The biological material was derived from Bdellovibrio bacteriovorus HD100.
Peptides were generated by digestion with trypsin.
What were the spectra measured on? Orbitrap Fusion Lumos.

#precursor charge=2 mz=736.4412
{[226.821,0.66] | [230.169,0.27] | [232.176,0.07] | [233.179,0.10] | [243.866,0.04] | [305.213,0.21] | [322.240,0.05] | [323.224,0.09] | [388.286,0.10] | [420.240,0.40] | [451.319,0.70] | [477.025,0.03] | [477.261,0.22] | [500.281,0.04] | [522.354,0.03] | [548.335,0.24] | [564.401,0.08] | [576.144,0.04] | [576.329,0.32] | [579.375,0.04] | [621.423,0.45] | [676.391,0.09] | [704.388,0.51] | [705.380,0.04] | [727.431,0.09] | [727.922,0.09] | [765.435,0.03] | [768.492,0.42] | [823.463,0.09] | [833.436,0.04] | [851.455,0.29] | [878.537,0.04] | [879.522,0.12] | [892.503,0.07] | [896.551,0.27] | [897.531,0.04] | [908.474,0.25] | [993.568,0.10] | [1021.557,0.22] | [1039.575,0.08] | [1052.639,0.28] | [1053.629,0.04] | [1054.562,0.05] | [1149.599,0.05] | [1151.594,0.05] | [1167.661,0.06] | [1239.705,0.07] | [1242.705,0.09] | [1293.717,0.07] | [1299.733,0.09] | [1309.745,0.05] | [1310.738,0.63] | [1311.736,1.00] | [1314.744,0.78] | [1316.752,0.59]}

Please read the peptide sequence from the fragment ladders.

Given a precursor m/z of 736.4412 and a charge of 2+, the neutral mass equals 1470.868 Da.

From a start of water plus a proton (19.018), the y ions read from the C-terminal end:
y1 451.319: +432.301 = K(+304.21)
y2 564.401: +113.082 = L/I
y3 621.423: +57.022 = G
y4 768.492: +147.069 = F
y5 896.551: +128.059 = Q
y? 1052.639: +156.088 = possibly R, or G + V (order not shown)
What is left from the last y ion to MH+: 419.24 = D with the terminal +304.21

Beginning at a proton (1.007), read the b ions from the N-terminus:
b1 420.240: +419.233 = D with the terminal +304.21
b2 477.261: +57.021 = G
b3 576.329: +99.068 = V
b4 704.388: +128.059 = Q
b5 851.455: +147.067 = F
b6 908.474: +57.019 = G
b7 1021.557: +113.083 = L/I
Delta mass, final b ion to full peptide (MH+ minus water): 432.31 = K(+304.21)

For the matched peptide, (tmtpro)-DGVQFGLK(tmtpro), the calculated mass is 1470.869 Da. The masses do not tell L from I, so that choice is not read from the ladders.

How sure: very high
Fragment annotation:
* 451.32 = y1
* 564.40 = y2
* 621.42 = y3
* 768.49 = y4
* 896.55 = y5
* 1052.64 = y7
* 420.24 = b1
* 477.26 = b2
* 576.33 = b3
* 704.39 = b4
* 851.46 = b5
* 908.47 = b6
* 1021.56 = b7
* 879.52 = y5-NH3
* 548.34 = a3
* 676.39 = a4
* 823.46 = a5
* 993.57 = a7
* 727.43 = p-H2O++
* 727.92 = p-NH3++
* 305.21 = intact tag